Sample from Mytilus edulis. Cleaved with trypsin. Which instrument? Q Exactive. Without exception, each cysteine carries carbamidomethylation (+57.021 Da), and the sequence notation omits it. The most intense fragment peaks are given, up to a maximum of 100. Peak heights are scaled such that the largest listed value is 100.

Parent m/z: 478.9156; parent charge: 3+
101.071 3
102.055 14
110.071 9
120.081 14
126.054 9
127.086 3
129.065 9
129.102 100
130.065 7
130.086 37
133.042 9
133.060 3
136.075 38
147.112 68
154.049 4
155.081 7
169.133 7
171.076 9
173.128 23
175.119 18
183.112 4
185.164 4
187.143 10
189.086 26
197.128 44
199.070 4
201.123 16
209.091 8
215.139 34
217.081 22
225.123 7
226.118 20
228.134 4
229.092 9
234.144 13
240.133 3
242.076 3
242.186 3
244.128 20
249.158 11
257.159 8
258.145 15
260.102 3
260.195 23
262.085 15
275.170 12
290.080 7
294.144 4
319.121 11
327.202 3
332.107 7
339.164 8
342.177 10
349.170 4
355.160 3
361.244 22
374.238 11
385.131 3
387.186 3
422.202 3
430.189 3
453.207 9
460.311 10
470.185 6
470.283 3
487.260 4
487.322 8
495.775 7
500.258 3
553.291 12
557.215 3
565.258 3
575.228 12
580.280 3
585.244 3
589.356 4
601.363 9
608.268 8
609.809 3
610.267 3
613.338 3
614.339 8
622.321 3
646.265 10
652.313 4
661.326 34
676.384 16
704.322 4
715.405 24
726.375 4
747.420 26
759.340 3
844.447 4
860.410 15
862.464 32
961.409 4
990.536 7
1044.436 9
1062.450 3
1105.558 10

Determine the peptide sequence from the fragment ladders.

The neutral mass is 1433.725 Da for the 3+ precursor at m/z 478.9156.

Take water plus a proton (19.018) as the start and read the y series from the C-terminus:
y1 147.112: +128.094 = K
y2 260.195: +113.083 = L/I
y3 361.244: +101.049 = T
y4 460.311: +99.067 = V
y5 589.356: +129.045 = E
y6 676.384: +87.028 = S
y7 747.420: +71.036 = A
y9 990.536: +243.116 = a gap (could be D + K, or G + W, or R + S, in either order)
y10 1105.558: +115.022 = D
Gap between the last y ion and the whole peptide (MH+): 329.17 = a stretch of undetermined residues

Series: b; read from: N-terminus; start: a proton (1.007):
b2 201.123: +200.116 = a gap (could be L/I + S, or T + V, in either order)
b? 759.340: +558.217 = a stretch of undetermined residues

The complement of y 1105.558 lies 129.06 from b 201.123: E

Putting the steps together: (200.116 Da)ED(243.116 Da)ASEVTLK. This is not a full sequence. Any L could be I.

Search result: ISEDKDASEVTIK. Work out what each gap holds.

Gap 200.116 -> IS (200.116)
Gap 243.116 -> KD (243.122)
Its calculated mass is 1433.725 Da, and the precursor gives 1433.725.

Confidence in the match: very high
Explained peaks: 102.055 (imm(E)), 129.102 (y1-H2O), 130.086 (y1-NH3), 147.112 (y1), 173.128 (a2), 183.112 (b2-H2O), 201.123 (b2), 242.186 (y2-H2O), 260.195 (y2), 332.107 (SED internal), 361.244 (y3), 387.186 (ASEV internal), 430.189 (DKDA internal), 460.311 (y4), 487.260 (y9-NH3++), 495.775 (y9++), 553.291 (y10++), 589.356 (y5), 652.313 (y12-H2O++), 661.326 (y12++), 676.384 (y6), 747.420 (y7), 759.340 (b7), 844.447 (y8-H2O), 990.536 (y9), 1105.558 (y10)